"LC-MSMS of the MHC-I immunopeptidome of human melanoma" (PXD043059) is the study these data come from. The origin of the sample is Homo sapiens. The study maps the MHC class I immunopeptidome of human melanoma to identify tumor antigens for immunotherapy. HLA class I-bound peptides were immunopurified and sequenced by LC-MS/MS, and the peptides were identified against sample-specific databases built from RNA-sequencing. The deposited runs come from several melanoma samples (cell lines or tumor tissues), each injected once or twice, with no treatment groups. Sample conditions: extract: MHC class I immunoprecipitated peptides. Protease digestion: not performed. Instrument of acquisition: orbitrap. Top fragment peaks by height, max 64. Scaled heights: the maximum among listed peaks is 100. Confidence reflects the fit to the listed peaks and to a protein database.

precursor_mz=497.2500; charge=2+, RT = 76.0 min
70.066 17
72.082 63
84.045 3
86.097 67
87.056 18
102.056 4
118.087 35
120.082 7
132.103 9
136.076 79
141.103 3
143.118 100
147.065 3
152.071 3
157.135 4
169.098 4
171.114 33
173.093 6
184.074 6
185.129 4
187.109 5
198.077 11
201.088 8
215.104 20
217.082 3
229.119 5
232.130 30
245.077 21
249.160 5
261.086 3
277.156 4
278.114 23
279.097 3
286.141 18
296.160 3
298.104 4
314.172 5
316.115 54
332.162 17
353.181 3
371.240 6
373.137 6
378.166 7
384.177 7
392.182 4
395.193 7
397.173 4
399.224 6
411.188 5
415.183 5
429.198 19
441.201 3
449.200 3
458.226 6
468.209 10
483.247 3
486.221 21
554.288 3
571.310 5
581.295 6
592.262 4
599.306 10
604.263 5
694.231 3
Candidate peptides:
* GLDEALYNV (secure)
Mass error: +4.0 ppm
Share of listed intensity explained: 83%
Cleavages seen: 7 of 8
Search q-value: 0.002
From protein: Selenocysteine insertion sequence-binding protein 2-like (SECISBP2L, Q93073)
Measured neutral mass: 992.485 Da
What each peak is:
72.08: immonium V
84.05: immonium E-H2O
86.10: immonium L/I
87.06: immonium N
102.06: immonium E
118.09: y(1)
136.08: immonium Y
143.12: a(2)
157.14: int AL-CO
171.11: b(2)
173.09: int EA-CO
185.13: int AL
201.09: int EA
215.10: y(2)-NH3
217.08: int DE-CO
229.12: int LD
232.13: y(2)
245.08: int DE
249.16: int LY-CO
277.16: int LY
278.11: int YN
286.14: b(3)
296.16: int EAL-H2O
298.10: int DEA-H2O
314.17: int EAL
316.12: int DEA
378.17: y(3)-NH3
395.19: y(3)
397.17: b(4)-H2O
415.18: b(4)
429.20: int LDEA
458.23: a(5)
468.21: b(5)-H2O
486.22: b(5)
571.31: a(6)
581.30: b(6)-H2O
599.31: b(6)